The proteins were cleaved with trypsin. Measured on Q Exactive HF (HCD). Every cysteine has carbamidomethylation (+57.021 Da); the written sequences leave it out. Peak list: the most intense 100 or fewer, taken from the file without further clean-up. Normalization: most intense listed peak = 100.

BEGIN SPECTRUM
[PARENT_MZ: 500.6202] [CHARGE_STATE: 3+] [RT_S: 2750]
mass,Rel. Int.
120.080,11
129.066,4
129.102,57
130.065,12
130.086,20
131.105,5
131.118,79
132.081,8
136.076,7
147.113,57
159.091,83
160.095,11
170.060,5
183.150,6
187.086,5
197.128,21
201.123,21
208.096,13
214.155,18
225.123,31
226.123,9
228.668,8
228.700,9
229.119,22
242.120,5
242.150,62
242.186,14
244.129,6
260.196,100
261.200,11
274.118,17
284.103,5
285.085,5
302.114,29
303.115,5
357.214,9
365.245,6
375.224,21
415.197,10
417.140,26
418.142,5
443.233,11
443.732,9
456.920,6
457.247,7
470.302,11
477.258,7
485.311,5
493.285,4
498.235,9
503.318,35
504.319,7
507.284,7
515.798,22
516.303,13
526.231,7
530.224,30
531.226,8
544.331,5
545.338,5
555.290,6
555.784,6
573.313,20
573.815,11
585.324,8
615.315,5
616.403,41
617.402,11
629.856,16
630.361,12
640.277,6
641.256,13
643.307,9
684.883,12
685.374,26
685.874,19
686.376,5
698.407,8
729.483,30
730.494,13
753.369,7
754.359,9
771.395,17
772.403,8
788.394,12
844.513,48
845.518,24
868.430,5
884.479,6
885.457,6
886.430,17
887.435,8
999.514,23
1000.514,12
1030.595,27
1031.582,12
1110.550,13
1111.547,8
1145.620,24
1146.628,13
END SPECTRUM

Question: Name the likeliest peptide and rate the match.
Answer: LQLDWDIIKDLK [near certain]

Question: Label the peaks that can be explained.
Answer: 147.11: y1, 260.20: y2, 375.22: y3, 503.32: y4, 616.40: y5, 729.48: y6, 365.25: y6^2, 844.51: y7, 1030.60: y8, 515.80: y8^2, 1145.62: y9, 573.31: y9^2, 629.86: y10^2, 242.15: b2, 129.10: y1-H2O, 130.09: y1-NH3, 242.19: y2-H2O, 357.21: y3-H2O, 485.31: y4-H2O, 507.28: y8-NH3^2, 684.88: y11-H2O^2, 685.37: y11-NH3^2, 225.12: b2-NH3, 214.16: a2, 201.12: internal LD-CO, 229.12: internal LD, 244.13: internal KD, 274.12: internal DW-CO, 302.11: internal DW, 415.20: internal LDW, 417.14: internal DWD, 530.22: internal LDWD, 159.09: imm W, 160.10: imm W M+1, 261.20: y2 M+1, 303.12: internal DW M+1, 418.14: internal DWD M+1, 504.32: y4 M+1, 516.30: y8^2 M+1, 531.23: internal LDWD M+1, 573.82: y9^2 M+1, 617.40: y5 M+1, 630.36: y10^2 M+1, 685.87: y11-NH3^2 M+1, 686.38: y11-NH3^2 M+2, 845.52: y7 M+1, 1146.63: y9 M+1

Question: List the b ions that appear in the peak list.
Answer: b2.

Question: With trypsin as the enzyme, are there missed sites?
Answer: It contains 1, located after K9.